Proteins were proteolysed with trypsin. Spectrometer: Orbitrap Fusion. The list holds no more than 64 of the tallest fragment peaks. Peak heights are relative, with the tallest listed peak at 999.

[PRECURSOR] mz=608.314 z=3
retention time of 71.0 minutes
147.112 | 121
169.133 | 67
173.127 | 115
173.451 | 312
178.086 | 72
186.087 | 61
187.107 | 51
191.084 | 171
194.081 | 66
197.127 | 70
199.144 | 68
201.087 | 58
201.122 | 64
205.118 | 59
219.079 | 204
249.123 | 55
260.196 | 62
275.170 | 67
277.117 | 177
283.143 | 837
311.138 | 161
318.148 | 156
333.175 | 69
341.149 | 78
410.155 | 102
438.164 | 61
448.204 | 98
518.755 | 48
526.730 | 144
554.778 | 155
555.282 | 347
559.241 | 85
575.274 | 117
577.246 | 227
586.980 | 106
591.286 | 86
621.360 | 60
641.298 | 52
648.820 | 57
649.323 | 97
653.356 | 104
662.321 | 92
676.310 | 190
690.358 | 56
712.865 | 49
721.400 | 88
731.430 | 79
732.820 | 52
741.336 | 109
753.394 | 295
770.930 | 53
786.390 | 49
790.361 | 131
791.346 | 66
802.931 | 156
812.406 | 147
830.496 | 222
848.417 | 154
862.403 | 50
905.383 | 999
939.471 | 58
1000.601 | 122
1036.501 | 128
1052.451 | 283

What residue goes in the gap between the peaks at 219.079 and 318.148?
The peaks are 99.069 apart, matching valine (V) with residue mass 99.068.

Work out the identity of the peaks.
147.11 -> y(1), 260.20 -> y(2), 731.43 -> y(6), 830.50 -> y(7), 1000.60 -> y(9), 653.36 -> y(12)++, 753.39 -> y(14)++, 802.93 -> y(15)++, 219.08 -> b(2), 318.15 -> b(3), 621.36 -> y(12)-CH4SO++, 721.40 -> y(14)-CH4SO++, 770.93 -> y(15)-CH4SO++, 191.08 -> a(2), 586.98 -> precursor-CH4SO+++

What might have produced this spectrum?
1. M(+15.99)AVAETGM(+15.99)GIVEDKVIK: confident